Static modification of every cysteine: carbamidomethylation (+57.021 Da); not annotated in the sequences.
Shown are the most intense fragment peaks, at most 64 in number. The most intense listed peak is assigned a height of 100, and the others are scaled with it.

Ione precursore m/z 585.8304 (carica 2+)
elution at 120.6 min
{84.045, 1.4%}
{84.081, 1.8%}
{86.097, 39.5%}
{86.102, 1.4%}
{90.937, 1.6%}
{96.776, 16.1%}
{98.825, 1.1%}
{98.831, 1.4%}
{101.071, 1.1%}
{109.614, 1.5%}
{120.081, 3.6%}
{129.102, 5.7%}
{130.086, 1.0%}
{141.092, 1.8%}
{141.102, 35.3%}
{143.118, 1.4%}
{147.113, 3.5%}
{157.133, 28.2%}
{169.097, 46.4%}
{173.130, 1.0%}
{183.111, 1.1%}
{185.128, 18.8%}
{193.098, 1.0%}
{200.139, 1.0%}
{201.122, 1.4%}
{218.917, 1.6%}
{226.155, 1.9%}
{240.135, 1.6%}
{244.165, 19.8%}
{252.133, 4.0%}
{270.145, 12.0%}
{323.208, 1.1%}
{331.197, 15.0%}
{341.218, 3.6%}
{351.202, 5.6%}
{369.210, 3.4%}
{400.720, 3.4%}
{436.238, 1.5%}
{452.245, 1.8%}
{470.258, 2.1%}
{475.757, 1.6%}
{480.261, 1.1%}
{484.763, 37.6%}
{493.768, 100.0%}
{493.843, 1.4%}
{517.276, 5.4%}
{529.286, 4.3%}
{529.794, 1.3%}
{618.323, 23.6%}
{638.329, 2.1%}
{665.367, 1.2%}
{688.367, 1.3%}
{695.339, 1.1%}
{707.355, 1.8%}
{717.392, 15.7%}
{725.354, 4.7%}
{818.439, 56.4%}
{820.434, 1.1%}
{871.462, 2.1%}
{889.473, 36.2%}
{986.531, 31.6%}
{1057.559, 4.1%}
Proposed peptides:
* IAPATVTWSPK	0.99
PTMs: none
Mass error: +1.5 ppm
Bonds covered: 10 of 10
Cleavage: one end was not made by the enzyme
Interpreted peaks:
mz,ion
84.081,immonium K-NH3
86.097,immonium L/I
129.102,y(1)-H2O
130.086,y(1)-NH3
141.102,int. AP-CO
147.113,y(1)
157.133,a(2)
169.097,int. AP
173.130,int. TV-CO
183.111,int. TV-H2O
185.128,b(2)
201.122,int. TV
226.155,y(2)-H2O
240.135,int. APA
244.165,y(2)
252.133,int. PAT-H2O
270.145,int. PAT
331.197,y(3)
369.210,int. PATV
400.720,y(7)-H2O²⁺
436.238,y(8)-H2O²⁺
470.258,int. PATVT
484.763,y(9)-H2O²⁺
493.768,y(9)²⁺
517.276,y(4)
529.286,y(10)²⁺
618.323,y(5)
717.392,y(6)
818.439,y(7)
871.462,y(8)-H2O
889.473,y(8)
986.531,y(9)
1057.559,y(10)

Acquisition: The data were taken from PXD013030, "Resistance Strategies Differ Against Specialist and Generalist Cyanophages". Sample conditions: organism: Synechococcus; treatment: cyanophage infection. Proteins were cut into peptides with trypsin. Data were collected with HCD fragmentation on Q Exactive.